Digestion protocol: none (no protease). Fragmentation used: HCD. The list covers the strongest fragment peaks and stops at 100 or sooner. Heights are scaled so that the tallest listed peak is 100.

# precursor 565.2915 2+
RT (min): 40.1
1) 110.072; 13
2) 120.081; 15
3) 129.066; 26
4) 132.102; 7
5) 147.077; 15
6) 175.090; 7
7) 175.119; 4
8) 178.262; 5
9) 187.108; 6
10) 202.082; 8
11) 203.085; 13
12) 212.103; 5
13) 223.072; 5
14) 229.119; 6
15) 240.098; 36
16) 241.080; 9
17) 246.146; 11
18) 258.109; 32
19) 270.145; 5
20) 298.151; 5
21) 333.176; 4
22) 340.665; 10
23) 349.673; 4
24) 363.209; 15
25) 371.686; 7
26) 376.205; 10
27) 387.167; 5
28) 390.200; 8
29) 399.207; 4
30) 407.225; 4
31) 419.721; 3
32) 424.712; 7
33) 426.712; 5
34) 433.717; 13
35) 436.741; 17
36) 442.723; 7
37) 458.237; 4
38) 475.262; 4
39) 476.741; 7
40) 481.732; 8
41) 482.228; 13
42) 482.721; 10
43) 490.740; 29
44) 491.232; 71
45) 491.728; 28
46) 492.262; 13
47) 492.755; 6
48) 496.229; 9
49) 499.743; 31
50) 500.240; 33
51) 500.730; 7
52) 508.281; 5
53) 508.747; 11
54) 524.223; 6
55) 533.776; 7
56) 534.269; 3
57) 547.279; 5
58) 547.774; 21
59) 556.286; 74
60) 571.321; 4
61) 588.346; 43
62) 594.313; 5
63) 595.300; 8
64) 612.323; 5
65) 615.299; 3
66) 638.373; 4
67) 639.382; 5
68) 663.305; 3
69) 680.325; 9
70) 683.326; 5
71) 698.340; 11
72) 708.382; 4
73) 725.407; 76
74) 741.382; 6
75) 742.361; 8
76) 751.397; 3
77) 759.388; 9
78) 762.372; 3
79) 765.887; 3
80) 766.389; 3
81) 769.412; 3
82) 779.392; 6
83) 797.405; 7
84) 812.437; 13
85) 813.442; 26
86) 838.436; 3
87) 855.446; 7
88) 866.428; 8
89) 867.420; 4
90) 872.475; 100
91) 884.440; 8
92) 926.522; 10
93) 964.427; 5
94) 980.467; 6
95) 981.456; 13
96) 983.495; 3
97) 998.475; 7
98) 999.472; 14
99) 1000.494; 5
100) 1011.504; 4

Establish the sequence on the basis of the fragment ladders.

Charge 2+ and m/z 565.2915 put the neutral mass of the precursor at 1128.568 Da.

y series read C-terminus first; origin at water plus a proton (19.018):
y1 132.102: +113.084 = L/I
y2 246.146: +114.044 = N
y3 333.176: +87.030 = S
y5 588.346: +255.170 = tentatively R + V, order unknown
y6 725.407: +137.061 = H
y7 872.475: +147.068 = F
From the last y ion up to MH+: 257.10 = tentatively A + W, or E + Q, order unknown

b-ion ladder, read starting at the N-terminus, from a single proton (1.007):
b2 258.109: +257.102 = tentatively A + W, or E + Q, order unknown
b? 698.340: +440.231 = a gap (residues unknown)
b? 797.405: +99.065 = V
b? 884.440: +87.035 = S
b? 998.475: +114.035 = N
What is left from the last b ion to MH+ less water: 113.09 = L/I

Joining the ladders at b 698.340 and y 588.346: 156.10 = R

The steps fix {257.102}FHRVSNL, where a mass stands for residues that they leave open. Leu and Ile weigh the same, so both are written L.

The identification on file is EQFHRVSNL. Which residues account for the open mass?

- EQ: calculated 257.101, observed 257.102
Peptide mass: 1128.568 Da (calculated).

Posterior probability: 0.99
Annotation:
110.072 → H immonium
120.081 → F immonium
132.102 → y1
187.108 → VS internal
202.082 → SN internal
229.119 → y2-NH3
240.098 → b2-H2O
241.080 → b2-NH3
246.146 → y2
258.109 → b2
333.176 → y3
340.665 → b5-H2O^2
349.673 → b5^2
363.209 → y6^2
387.167 → b3-H2O
390.200 → b6-H2O^2
399.207 → b6^2
433.717 → b7-H2O^2
436.741 → y7^2
442.723 → b7^2
490.740 → b8-H2O^2
491.232 → b8-NH3^2
492.262 → y8-NH3^2
499.743 → b8^2
524.223 → b4-H2O
556.286 → precursor-H2O^2
571.321 → y5-NH3
588.346 → y5
680.325 → b5-H2O
698.340 → b5
708.382 → y6-NH3
725.407 → y6
769.412 → a6
779.392 → b6-H2O
797.405 → b6
855.446 → y7-NH3
866.428 → b7-H2O
867.420 → b7-NH3
872.475 → y7
884.440 → b7
980.467 → b8-H2O
981.456 → b8-NH3
998.475 → b8